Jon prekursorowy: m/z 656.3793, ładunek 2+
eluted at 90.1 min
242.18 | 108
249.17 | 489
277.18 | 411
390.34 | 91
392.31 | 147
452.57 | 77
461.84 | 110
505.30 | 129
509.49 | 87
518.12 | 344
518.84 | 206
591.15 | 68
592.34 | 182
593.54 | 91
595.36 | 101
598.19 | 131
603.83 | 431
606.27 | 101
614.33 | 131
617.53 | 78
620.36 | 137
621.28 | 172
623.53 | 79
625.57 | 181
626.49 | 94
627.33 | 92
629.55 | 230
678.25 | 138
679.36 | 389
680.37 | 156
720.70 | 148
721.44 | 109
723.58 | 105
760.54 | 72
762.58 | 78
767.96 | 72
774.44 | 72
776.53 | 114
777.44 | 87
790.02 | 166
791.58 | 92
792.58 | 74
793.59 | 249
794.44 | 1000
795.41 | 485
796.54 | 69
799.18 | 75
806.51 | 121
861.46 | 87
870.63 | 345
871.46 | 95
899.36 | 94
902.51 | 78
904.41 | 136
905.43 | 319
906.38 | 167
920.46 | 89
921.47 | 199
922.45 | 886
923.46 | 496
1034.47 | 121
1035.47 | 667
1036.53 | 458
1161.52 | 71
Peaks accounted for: 392.31 (y(3)), 505.30 (y(4)), 592.34 (y(5)), 679.36 (y(6)), 794.44 (y(7)), 922.45 (y(8)), 461.84 (y(8)^2+), 1035.47 (y(9)), 277.18 (b(2)), 390.34 (b(3)), 518.12 (b(4)), 920.46 (b(8)), 1161.52 (b(10)), 904.41 (y(8)-H2O), 902.51 (b(8)-H2O), 249.17 (a(2)), 680.37 (y(6) 13C), 795.41 (y(7) 13C), 923.46 (y(8) 13C), 1036.53 (y(9) 13C)
Proposed sequence: YLIQDSSILQK(+4.03)
Match confidence: confident
Modified residues: a SILAC label on K11 | Intensity explained: 54% | Cleavages seen: 8 of 10 | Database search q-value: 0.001 | Source protein: Rapamycin-insensitive companion of mTOR (RICTOR, Q6R327) | Measured neutral mass: 1310.744 Da | Stretches of unproven order: Y1-L2, L9-Q10

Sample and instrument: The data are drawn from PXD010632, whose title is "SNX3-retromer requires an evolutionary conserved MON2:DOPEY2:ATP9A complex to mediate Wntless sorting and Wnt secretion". organism=Homo sapiens. Conditions of this sample: strain: RPE-1; material: cell lysate; extract: GFP nanotrap immunoprecipitation; silac channels: GFP (light), GFP-SNX3 (medium), GFP-SNX12 (heavy). The proteins had been digested by trypsin. Instrument: LTQ Orbitrap Velos; fragmentation: CID. Low-resolution MS/MS; allow 0.5 m/z on fragment masses.